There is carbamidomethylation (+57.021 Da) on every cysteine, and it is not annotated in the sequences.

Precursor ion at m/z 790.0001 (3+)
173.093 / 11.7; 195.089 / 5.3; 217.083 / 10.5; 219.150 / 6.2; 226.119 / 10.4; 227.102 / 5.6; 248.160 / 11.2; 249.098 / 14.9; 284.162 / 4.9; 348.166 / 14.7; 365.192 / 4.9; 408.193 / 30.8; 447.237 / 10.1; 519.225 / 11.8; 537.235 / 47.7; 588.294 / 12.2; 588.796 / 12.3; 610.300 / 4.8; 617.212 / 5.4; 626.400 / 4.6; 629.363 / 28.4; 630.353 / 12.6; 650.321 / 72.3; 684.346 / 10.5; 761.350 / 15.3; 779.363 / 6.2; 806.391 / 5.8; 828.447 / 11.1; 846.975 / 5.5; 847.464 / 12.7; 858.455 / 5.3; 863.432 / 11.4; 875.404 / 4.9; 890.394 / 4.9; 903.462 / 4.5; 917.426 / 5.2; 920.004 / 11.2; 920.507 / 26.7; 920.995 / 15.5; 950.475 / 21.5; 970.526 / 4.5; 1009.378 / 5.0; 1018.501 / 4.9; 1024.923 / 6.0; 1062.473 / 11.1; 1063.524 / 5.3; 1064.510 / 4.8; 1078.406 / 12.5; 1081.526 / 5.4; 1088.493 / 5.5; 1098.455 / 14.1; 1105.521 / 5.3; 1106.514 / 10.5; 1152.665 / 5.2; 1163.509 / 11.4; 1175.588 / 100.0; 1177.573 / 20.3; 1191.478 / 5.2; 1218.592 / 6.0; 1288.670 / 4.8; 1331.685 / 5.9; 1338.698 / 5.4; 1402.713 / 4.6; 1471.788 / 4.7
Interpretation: ATFGCHDGYS[Dehydrated]LDGPEEIECTK
Confidence: low
Not ruled out: ATFGCHDGYSLD[Dehydrated]GPEEIECTK (very low); ATFGCHD[Dehydrated]GYSLDGPEEIECTK (very low)
Protein's organism: Homo sapiens; Precursor neutral mass: 2366.978 Da
Ion assignments, assuming the first:
173.093,b2
248.160,y2
408.193,y3
519.225,y4-H2O
537.235,y4
650.321,y5
761.350,y6-H2O
779.363,y6
890.394,y7-H2O
1009.378,b9
1024.923,y18(2+)
1062.473,y9
1078.406,b10
1098.455,y19(2+)
1191.478,b11

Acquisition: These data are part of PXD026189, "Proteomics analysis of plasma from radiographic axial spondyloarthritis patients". The analysed material came from Homo sapiens. Experimental condition: material: depleted plasma; time: baseline; treatment: none (pre-treatment); clinical group: axial spondyloarthritis, non-responder. Proteolytic enzyme: trypsin. The instrument used was Q Exactive HF.